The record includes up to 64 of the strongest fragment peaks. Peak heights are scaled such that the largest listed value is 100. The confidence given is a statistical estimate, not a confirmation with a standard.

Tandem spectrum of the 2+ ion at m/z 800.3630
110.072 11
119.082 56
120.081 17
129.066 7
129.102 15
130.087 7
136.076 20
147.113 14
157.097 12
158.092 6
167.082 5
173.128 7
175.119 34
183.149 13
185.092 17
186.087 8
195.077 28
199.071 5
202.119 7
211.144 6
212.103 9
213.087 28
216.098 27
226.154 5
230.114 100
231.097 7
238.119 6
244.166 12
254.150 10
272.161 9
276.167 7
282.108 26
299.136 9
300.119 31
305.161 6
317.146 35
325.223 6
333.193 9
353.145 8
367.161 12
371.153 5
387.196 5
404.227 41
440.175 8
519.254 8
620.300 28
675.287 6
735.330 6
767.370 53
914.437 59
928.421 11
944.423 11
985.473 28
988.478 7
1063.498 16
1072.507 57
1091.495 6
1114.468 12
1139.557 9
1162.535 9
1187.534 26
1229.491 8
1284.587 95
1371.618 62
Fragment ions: 147.11 (y1), 1114.47 (y9), 1229.49 (y10), 272.16 (b3), 129.10 (y1-18), 130.09 (y1-17), 254.15 (b3-18), 244.17 (a3), 136.08 (imm Y)
Proposed sequence: LGTVDGPW(+3.99)SYDEEK (prob. 0.35) / another sequence or form (prob. 0.65)
Measured neutral mass: 1598.711 Da

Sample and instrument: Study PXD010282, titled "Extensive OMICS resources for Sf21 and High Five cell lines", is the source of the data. Species in the dataset: Spodoptera frugiperda and Trichoplusia ni. Conditions of this sample: strain: Sf21; material: cells; extract: tryptic peptides, high pH reversed-phase prefractionated; method: MaxQuant Andromeda peak list, HCD FTMS. Proteins were cut into peptides with trypsin. Multiply charged fragments may be listed at their singly charged m/z, since the data were charge-deconvoluted.